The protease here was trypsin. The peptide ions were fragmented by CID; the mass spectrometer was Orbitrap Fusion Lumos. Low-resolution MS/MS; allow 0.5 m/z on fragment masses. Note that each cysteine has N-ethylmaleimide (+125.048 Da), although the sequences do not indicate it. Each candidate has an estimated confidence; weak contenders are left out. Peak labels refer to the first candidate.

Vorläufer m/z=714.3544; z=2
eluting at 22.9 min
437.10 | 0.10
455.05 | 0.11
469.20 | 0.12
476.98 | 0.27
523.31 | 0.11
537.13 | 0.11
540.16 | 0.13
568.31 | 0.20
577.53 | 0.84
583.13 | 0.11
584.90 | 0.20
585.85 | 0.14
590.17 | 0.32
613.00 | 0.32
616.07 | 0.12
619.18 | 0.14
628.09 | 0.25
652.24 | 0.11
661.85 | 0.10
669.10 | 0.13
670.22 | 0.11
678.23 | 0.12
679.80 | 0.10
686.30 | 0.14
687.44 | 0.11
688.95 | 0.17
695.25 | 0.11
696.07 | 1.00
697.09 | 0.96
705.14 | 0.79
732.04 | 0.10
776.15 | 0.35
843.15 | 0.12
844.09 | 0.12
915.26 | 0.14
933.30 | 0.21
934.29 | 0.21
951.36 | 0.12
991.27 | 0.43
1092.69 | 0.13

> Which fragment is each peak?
[(476.98, "y4"), (590.17, "y5 +L"), (688.95, "y6 +V"), (776.15, "y7 +S"), (934.29, "y9 +SA"), (991.27, "y10 +G"), (628.09, "y12^2 +YT"), (437.10, "b4"), (652.24, "b7 +GSA"), (951.36, "b10 +SVL"), (933.30, "b10-H2O"), (705.14, "prec-H2O^2")]

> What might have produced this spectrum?
ATYTGSASVLNTDK (0.99)

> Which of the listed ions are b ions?
b4, b7 and b10.

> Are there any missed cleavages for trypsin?
The peptide contains none.

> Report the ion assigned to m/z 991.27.
The signal at m/z 991.27 corresponds to y10, namely the last 10 residues (GSASVLNTDK), charge 1+.